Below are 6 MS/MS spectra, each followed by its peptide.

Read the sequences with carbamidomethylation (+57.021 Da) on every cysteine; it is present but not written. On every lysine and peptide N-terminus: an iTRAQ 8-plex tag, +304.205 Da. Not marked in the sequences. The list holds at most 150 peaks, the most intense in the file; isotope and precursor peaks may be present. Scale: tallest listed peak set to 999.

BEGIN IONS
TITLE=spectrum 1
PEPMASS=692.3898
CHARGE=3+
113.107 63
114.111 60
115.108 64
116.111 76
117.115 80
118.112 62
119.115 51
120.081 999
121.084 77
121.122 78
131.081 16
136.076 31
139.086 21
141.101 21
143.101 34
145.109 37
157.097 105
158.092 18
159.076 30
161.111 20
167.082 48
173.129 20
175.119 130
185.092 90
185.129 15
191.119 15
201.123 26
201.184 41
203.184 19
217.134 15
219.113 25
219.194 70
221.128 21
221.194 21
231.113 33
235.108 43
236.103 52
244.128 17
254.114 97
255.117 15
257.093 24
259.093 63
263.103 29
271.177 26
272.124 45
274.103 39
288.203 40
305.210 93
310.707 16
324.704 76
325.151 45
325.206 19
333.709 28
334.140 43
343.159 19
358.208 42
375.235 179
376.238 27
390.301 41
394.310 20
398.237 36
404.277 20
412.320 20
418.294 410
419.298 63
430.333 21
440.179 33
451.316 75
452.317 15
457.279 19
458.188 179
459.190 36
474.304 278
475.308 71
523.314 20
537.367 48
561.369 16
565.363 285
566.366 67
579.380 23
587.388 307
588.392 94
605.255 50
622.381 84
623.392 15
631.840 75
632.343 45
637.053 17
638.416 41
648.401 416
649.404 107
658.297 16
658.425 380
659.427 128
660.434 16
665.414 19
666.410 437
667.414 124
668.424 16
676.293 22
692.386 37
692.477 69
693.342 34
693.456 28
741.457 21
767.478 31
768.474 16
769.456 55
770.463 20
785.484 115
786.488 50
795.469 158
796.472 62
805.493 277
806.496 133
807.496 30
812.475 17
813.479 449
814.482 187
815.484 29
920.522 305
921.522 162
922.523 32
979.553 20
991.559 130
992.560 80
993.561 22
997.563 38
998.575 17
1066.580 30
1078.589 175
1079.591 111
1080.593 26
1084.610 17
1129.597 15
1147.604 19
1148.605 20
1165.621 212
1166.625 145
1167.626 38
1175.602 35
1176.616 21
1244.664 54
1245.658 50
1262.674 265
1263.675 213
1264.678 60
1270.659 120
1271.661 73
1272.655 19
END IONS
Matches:
1. LFTFPSSADFAIVSIR (almost certain)
Cleavages seen: 15 of 15; Order not shown by the fragments: none
Peaks accounted for:
b4: 813.48
b3: 666.41
b3-H2O: 648.40
b1: 418.29
y6: 658.43
y5: 587.39
y8: 920.52
b2: 565.36
y4: 474.30
y7: 805.49
y12: 1262.67
y12 iso1: 1263.68
y11: 1165.62
b4 iso1: 814.48
int. PSSAD: 458.19
y3: 375.24
y10: 1078.59
y8 iso1: 921.52
b4-H2O: 795.47
y11 iso1: 1166.63
y7 iso1: 806.50
y1: 175.12
y9: 991.56
y6 iso1: 659.43
b3 iso1: 667.41
b9: 1270.66
a4: 785.48
y10 iso1: 1079.59
b3-H2O iso1: 649.40
int. PS-CO: 157.10
int. PSS-H2O: 254.11
y5 iso1: 588.39
intact tag: 305.21
int. PS: 185.09
reporter: 117.12
y9 iso1: 992.56
reporter: 121.12
reporter: 116.11
y12²⁺: 631.84
b9 iso1: 1271.66
y4 iso1: 475.31
b2 iso1: 566.37
reporter: 115.11
b1 iso1: 419.30
reporter: 113.11
reporter: 118.11
b4-H2O iso1: 796.47
reporter: 114.11
y12 iso2: 1264.68
y12-H2O: 1244.66
reporter: 119.12
y12-H2O iso1: 1245.66
int. PSSADF: 605.26
a4 iso1: 786.49
int. PS-H2O: 167.08
a2: 537.37
int. PSS: 272.12
y12²⁺ iso1: 632.34
int. DF-CO: 235.11
int. ADF: 334.14
y3-NH3: 358.21
a1: 390.30
a3: 638.42
y2: 288.20
int. SAD: 274.10
b6: 997.56
y11 iso2: 1167.63
precursor³⁺: 692.39
int. PSSAD iso1: 459.19
y8 iso2: 922.52
int. SA: 159.08
b7-H2O: 1066.58
y7 iso2: 807.50
b4 iso2: 815.48
int. DF: 263.10
y3 iso1: 376.24
y2-NH3: 271.18
y10 iso2: 1080.59
int. SI: 201.12
int. FA: 219.11
y9 iso2: 993.56
y11-NH3: 1148.61
b6-H2O: 979.55
int. SI-CO: 173.13
b9 iso2: 1272.66
y4-NH3: 457.28
int. PSSA: 343.16
y11-H2O: 1147.60
y1-NH3: 158.09
b6 iso1: 998.58
y6 iso2: 660.43
int. SA-CO: 131.08
int. FA-CO: 191.12
int. AI: 185.13
int. PSS-H2O iso1: 255.12

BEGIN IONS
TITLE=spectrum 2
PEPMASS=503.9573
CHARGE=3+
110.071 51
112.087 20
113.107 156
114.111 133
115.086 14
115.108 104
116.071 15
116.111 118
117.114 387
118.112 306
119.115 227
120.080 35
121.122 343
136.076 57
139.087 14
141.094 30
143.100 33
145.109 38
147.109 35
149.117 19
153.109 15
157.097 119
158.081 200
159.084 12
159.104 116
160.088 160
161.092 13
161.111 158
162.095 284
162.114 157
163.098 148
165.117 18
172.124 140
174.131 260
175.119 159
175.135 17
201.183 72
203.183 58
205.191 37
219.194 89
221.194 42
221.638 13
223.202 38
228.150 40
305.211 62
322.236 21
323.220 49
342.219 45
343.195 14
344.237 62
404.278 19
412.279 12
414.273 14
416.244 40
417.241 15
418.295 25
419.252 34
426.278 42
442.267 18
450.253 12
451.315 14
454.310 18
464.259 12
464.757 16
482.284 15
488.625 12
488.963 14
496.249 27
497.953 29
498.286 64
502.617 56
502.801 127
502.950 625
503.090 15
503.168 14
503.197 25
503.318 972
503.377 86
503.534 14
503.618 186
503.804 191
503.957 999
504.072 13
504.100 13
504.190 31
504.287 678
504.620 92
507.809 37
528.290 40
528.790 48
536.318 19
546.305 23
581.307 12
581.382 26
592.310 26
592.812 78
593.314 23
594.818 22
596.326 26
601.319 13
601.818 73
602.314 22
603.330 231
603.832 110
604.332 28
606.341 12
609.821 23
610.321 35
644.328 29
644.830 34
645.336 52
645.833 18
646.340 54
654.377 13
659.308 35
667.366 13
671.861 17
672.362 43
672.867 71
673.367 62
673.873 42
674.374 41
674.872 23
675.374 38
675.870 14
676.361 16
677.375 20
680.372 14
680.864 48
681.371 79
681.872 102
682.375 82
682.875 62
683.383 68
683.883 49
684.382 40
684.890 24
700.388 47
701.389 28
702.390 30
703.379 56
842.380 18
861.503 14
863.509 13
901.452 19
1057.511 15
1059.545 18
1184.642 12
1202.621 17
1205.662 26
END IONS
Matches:
1. NKYFSSR (highly likely)
Cleavages seen: 4 of 6; Order not shown by the fragments: F4-S6
Peaks accounted for:
precursor³⁺: 503.96
reporter: 117.11
reporter: 121.12
reporter: 118.11
reporter: 119.12
y1: 175.12
reporter: 113.11
reporter: 114.11
reporter: 116.11
reporter: 115.11
precursor-NH3³⁺: 498.29
intact tag: 305.21
imm(Y): 136.08
b2²⁺: 426.28
b3²⁺: 507.81
y5: 659.31
b1: 419.25
precursor-H2O³⁺: 497.95
y4: 496.25
y6²⁺: 546.31
imm(R-NH3): 112.09

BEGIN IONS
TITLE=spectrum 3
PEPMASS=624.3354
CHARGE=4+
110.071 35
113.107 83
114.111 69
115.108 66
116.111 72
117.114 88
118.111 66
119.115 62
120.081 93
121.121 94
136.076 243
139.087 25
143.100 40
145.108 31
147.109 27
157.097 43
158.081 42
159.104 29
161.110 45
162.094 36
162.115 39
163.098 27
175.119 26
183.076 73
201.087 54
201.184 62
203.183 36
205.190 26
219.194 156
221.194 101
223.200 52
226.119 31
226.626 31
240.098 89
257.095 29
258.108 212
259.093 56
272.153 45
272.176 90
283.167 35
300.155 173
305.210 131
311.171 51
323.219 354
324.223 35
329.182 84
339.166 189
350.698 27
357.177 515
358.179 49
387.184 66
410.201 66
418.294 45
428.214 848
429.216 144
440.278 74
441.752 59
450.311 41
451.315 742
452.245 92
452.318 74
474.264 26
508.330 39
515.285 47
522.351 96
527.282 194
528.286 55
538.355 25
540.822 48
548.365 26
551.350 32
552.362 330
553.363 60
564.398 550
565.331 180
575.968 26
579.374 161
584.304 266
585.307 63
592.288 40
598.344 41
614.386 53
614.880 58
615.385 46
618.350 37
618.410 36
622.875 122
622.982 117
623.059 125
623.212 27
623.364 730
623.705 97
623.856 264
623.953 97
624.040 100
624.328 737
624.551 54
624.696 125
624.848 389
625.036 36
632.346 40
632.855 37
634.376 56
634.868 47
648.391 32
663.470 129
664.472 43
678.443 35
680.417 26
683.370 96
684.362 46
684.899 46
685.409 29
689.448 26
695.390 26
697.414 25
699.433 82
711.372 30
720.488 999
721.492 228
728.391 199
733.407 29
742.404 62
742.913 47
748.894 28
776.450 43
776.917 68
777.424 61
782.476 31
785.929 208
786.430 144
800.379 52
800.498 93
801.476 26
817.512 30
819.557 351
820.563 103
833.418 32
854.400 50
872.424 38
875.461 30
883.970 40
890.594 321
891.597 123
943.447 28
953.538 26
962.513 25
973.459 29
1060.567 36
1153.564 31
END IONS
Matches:
1. M[+15.9949]IYPQTM[+15.9949]LTVADNTGAK (highly likely)
Cleavages seen: 7 of 16; Order not shown by the fragments: P4-N13
Peaks accounted for:
y1: 451.32
precursor⁴⁺: 624.33
imm(Y): 136.08
b3: 728.39
b2: 565.33
y3: 579.37
intact tag: 305.21
y2: 522.35
reporter: 121.12
b1: 452.25
reporter: 117.11
reporter: 113.11
y1 iso1: 452.32
reporter: 116.11
reporter: 114.11
reporter: 115.11
reporter: 118.11
reporter: 119.12
y5-H2O: 776.45
y14²⁺: 883.97
y4: 680.42
y7-H2O: 962.51

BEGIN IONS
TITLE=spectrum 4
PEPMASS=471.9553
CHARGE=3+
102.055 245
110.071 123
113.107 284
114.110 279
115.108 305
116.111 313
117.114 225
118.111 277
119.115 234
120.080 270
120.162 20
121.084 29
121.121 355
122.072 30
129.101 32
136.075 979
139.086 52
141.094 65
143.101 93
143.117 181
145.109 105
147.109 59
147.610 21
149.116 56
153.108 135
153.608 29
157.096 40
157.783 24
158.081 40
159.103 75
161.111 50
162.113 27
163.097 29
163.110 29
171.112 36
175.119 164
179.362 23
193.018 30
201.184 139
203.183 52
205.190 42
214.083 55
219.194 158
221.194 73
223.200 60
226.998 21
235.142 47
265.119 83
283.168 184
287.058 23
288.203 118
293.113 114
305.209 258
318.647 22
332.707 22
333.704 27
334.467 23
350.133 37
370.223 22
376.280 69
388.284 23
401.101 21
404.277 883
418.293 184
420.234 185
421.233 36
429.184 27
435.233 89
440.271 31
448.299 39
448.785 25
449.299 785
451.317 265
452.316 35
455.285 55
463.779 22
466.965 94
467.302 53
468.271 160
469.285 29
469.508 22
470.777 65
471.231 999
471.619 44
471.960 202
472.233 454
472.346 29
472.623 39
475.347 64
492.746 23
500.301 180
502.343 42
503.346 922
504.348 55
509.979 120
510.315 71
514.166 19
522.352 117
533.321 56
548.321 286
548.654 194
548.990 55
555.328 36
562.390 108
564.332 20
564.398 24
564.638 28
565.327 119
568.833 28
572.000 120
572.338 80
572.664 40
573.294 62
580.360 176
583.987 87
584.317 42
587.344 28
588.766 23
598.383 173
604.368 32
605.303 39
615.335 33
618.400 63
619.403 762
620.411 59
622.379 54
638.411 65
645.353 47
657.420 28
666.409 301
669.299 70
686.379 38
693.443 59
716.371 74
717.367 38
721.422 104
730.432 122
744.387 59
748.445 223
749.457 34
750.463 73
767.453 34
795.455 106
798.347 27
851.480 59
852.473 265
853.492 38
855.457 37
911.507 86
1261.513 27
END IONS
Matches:
1. IM[+15.9949]VGLEK (highly likely)
Cleavages seen: 6 of 6; Order not shown by the fragments: none
Peaks accounted for:
reporter: 121.12
reporter: 116.11
reporter: 115.11
reporter: 113.11
reporter: 114.11
reporter: 118.11
y1: 451.32
intact tag: 305.21
imm(E): 102.06
reporter: 119.12
reporter: 117.11
precursor³⁺: 471.96
b1: 418.29
y2: 580.36
b2: 565.33
b4: 721.42
y4: 750.46
y3: 693.44
y1 iso1: 452.32
b4-CH4SO: 657.42

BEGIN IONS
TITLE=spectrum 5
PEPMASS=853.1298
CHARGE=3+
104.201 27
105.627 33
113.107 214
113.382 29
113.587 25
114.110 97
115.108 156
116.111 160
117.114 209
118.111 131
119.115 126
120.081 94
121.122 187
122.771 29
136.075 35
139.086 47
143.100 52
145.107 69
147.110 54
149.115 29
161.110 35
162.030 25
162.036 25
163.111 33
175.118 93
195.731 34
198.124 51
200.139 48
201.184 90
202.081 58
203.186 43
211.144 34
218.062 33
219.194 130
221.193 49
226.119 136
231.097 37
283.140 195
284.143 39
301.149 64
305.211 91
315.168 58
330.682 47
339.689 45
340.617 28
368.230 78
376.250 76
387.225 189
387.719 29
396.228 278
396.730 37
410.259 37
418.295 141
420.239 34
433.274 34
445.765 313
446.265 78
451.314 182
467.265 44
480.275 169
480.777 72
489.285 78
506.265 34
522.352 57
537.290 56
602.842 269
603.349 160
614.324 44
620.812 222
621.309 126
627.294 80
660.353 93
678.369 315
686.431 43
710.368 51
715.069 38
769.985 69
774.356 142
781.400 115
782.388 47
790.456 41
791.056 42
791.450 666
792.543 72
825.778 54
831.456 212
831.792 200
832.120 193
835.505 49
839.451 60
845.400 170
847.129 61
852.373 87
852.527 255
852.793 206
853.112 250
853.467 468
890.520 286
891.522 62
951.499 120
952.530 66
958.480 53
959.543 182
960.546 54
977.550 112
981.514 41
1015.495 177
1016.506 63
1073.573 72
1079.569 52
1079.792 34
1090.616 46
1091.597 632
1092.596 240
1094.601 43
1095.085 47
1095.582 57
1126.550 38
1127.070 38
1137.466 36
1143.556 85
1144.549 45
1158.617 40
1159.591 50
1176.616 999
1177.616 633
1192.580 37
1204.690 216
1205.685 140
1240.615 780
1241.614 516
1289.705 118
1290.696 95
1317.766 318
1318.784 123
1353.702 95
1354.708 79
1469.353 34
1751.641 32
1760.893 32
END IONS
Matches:
1. AGSGTIVSNILPQGIAFGM[+15.9949]FTR (almost certain)
Cleavages seen: 16 of 21; Order not shown by the fragments: S3-T5, G18-T21
Peaks accounted for:
y11-CH4SO: 1176.62
y11: 1240.62
b6: 791.45
y11-CH4SO iso1: 1177.62
b9: 1091.60
y11 iso1: 1241.61
b11: 1317.77
b5: 678.37
b7: 890.52
b9 iso1: 1092.60
y11²⁺: 620.81
b10: 1204.69
reporter: 113.11
reporter: 117.11
precursor-CH4SO³⁺: 831.79
int. PQG: 283.14
precursor-CH4SO³⁺ iso1: 832.12
reporter: 121.12
b8-H2O: 959.54
y9: 1015.50
y7: 845.40
reporter: 116.11
reporter: 115.11
y6: 774.36
b10 iso1: 1205.69
int. PQ: 226.12
reporter: 118.11
reporter: 119.12
y11²⁺ iso1: 621.31
y9-CH4SO: 951.50
y12-CH4SO: 1289.71
y7-CH4SO: 781.40
b8: 977.55
reporter: 114.11
y12: 1353.70
y1: 175.12
b5-H2O: 660.35
intact tag: 305.21
y10: 1143.56
y5: 627.29
y12 iso1: 1354.71
b1: 376.25
b9-H2O: 1073.57
int. VSN: 301.15
y9 iso1: 1016.51
b7 iso1: 891.52
precursor-H2O³⁺: 847.13
int. SN: 202.08
int. SNI: 315.17
b8-H2O iso1: 960.55
y8: 958.48
y10-CH4SO: 1079.57
int. PQ-CO: 198.12
y14-NH3²⁺: 782.39
int. PQG iso1: 284.14
y10-NH3: 1126.55
b2: 433.27
int. LP: 211.14

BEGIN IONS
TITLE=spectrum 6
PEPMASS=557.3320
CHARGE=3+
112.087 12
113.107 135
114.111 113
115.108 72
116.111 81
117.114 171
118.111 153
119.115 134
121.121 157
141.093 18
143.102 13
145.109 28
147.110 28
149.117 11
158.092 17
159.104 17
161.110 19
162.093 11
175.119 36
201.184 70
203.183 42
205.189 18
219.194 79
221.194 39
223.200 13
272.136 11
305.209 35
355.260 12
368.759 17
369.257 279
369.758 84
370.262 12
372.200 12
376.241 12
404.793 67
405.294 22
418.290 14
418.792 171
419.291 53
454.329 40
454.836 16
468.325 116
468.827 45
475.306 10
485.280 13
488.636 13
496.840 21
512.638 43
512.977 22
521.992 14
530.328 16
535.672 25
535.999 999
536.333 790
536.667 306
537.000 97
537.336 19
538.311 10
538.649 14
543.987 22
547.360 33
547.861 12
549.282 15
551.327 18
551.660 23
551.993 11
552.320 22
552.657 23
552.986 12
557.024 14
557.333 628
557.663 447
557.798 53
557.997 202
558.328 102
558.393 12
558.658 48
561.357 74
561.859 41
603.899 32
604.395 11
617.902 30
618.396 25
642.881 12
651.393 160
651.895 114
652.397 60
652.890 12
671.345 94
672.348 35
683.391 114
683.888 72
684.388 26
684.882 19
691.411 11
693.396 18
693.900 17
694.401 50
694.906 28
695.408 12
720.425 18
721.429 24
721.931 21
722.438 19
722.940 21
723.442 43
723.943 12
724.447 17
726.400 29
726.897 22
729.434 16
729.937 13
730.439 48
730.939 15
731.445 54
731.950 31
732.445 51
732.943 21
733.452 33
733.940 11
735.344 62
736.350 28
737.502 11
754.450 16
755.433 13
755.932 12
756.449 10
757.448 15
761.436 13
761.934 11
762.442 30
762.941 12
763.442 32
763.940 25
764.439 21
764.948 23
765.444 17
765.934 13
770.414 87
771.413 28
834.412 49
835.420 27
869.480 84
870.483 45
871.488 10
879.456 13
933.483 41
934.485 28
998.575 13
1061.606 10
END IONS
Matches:
1. KVVGELM[+15.9949]GGR (almost certain)
Cleavages seen: 8 of 9; Order not shown by the fragments: none
Peaks accounted for:
precursor-CH4SO³⁺: 536.00
precursor-CH4SO³⁺ iso1: 536.33
precursor³⁺: 557.33
precursor³⁺ iso1: 557.66
precursor-CH4SO³⁺ iso2: 536.67
b1²⁺: 369.26
precursor³⁺ iso2: 558.00
reporter: 117.11
b2²⁺: 418.79
reporter: 121.12
reporter: 118.11
reporter: 113.11
reporter: 119.12
b3²⁺: 468.33
reporter: 114.11
precursor³⁺ iso3: 558.33
precursor-CH4SO³⁺ iso3: 537.00
y7-CH4SO: 671.35
y8-CH4SO: 770.41
b1²⁺ iso1: 369.76
y9-CH4SO: 869.48
reporter: 116.11
b5²⁺: 561.36
reporter: 115.11
y7: 735.34
b2²⁺ iso1: 419.29
y8: 834.41
y9-CH4SO iso1: 870.48
b3²⁺ iso1: 468.83
y9: 933.48
b5²⁺ iso1: 561.86
y1: 175.12
y7-CH4SO iso1: 672.35
b6²⁺: 617.90
y9 iso1: 934.49
y8-CH4SO iso1: 771.41
y7 iso1: 736.35
y8 iso1: 835.42
precursor-NH3³⁺: 551.66
b4²⁺: 496.84
precursor-H2O³⁺: 551.33
y1-NH3: 158.09
y5: 549.28
y5-CH4SO: 485.28
b1²⁺ iso2: 370.26
imm(R-NH3): 112.09
y4-CH4SO: 372.20
b1: 737.50
y3-NH3: 272.14
precursor-NH3³⁺ iso1: 551.99
b7²⁺: 691.41
y9-CH4SO iso2: 871.49

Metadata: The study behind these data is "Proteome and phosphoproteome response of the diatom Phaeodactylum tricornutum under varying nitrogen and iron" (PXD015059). The sample originates from Phaeodactylum tricornutum. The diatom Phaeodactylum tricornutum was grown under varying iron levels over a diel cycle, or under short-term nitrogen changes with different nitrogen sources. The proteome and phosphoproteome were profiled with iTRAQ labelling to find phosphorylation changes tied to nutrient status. Digestion enzyme: trypsin. Mass spectrometer used: LTQ Orbitrap Velos.